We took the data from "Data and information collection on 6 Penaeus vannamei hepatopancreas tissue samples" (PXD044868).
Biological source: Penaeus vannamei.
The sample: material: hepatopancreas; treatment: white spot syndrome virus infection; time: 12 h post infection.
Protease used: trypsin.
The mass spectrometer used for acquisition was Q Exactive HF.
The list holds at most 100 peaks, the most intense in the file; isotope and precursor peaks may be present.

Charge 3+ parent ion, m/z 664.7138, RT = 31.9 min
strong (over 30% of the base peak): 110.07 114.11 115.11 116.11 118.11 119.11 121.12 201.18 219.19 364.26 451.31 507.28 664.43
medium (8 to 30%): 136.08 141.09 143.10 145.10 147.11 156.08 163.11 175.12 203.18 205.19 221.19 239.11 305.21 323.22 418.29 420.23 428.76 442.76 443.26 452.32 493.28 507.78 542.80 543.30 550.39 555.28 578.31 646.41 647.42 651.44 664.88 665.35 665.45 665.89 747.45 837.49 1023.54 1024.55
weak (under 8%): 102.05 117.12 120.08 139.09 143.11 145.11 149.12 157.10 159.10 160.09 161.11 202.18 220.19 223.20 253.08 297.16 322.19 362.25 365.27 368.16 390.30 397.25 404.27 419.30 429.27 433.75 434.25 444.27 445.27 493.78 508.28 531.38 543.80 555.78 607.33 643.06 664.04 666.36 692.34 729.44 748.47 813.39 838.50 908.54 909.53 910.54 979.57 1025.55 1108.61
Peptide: [iTRAQ8plex]-ILDTHEAAGETVK[iTRAQ8plex]
Confidence: very strong
Molecular formula: C73[13C]14H146N22[15N]2O28
Theoretical neutral mass: 1991.1149 Da
Precursor mass error: +2.4 ppm
Explained intensity: 55%
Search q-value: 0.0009
Protein match: Succinate--CoA ligase [GDP-forming] subunit beta, mitochondrial (C7M84_020658, A0A423U904)
Position in protein: 53-65
Observed mass: 1991.120 Da
Order taken from the database: G9-E10
Peak assignments: imm. E (102.05), imm. H (110.07), reporter (114.11), reporter (115.11), reporter (116.11), reporter (117.12), reporter (118.11), reporter (119.11), reporter (121.12), int. THE (368.16), a(1) (390.30), b(1) (418.29), b(1)+i (419.30), b(5)-H2O^2 (433.75), b(5)^2 (442.76), b(5)^2+i (443.26), y(1) (451.31), y(1)+i (452.32), b(6)^2 (507.28), b(6)^2+i (507.78), b(2) (531.38), b(7)^2 (542.80), b(7)^2+i (543.30), b(7)^2+2i (543.80), y(2) (550.39), b(8)^2 (578.31), b(3) (646.41), y(3) (651.44), b(4)-H2O (729.44), b(4) (747.45), y(5) (837.49), y(5)+i (838.50), y(6) (908.54), y(7) (979.57), y(8) (1108.61)